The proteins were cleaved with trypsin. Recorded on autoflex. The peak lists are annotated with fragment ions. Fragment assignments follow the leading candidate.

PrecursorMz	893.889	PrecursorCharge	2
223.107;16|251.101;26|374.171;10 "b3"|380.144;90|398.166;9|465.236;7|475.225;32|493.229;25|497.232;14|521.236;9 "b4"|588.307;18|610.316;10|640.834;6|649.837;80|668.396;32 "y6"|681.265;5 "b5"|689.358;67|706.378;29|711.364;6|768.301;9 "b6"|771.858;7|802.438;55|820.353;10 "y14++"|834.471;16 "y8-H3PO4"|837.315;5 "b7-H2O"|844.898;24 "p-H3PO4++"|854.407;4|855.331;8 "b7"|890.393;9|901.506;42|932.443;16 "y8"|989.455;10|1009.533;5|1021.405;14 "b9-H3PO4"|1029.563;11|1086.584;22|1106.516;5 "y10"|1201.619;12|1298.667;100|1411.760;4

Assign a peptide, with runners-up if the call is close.
* FPEFC(cam)SSPS(ph)PPVEVK [very high, 99%]

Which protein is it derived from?
Integrator complex subunit 3 (INTS3, Q68E01), residues 494 to 508.

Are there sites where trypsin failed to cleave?
No missed sites.